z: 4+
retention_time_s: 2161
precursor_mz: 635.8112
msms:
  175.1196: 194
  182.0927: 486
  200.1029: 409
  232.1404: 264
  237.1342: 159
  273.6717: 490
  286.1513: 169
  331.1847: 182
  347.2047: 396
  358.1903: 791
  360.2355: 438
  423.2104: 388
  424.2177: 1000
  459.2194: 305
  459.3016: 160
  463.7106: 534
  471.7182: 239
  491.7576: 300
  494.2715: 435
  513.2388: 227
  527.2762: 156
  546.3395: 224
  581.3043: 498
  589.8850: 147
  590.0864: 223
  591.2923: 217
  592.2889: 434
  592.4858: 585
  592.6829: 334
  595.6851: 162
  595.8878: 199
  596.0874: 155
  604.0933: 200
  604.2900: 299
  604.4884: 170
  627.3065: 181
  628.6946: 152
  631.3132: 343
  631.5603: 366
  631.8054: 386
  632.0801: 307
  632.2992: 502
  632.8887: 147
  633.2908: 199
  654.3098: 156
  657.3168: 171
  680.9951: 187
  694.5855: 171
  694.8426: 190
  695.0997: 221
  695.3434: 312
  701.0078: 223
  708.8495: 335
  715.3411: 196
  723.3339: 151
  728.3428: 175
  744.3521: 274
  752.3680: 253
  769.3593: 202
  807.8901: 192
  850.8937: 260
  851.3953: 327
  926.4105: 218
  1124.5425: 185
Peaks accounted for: 175.1196: y1 +R, 347.2047: y3 +AT, 494.2715: y4 +F, 581.3043: y5 +S, 695.3434: y6 +N, 752.3680: y7 +G, 708.8495: y13^2+, 286.1513: b2 +ER, 423.2104: b3 +H, 926.4105: b8, 463.7106: b8^2+, 513.2388: b9^2+ +V, 1124.5425: b10 +V, 631.3132: b11^2+ +H, 631.8054: y12-NH3^2+, 631.5603: precursor-NH3^4+
Potential peptides: {"ERHPGSFDVVHVKDANGNSFATR": 0.90}
Mods: none | Chemical formula: C109H166N36O35 | Mass error: -6.3 ppm | Bond coverage: 12 of 22 | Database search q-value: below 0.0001 | Observed mass: 2539.216 Da | Stretches of unproven order: E1-R2, P4-D8, V12-N16, A21-T22

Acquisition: The sample under study is from Homo sapiens. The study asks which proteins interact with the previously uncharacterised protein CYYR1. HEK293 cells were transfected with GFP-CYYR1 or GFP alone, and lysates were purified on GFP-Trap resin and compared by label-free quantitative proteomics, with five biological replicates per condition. Conditions of this sample: strain: HEK293; material: cell lysate; extract: GFP-Trap affinity pull-down. The peptides result from digestion with trypsin. The peptide ions were fragmented by HCD; the mass spectrometer was Q Exactive HF-X.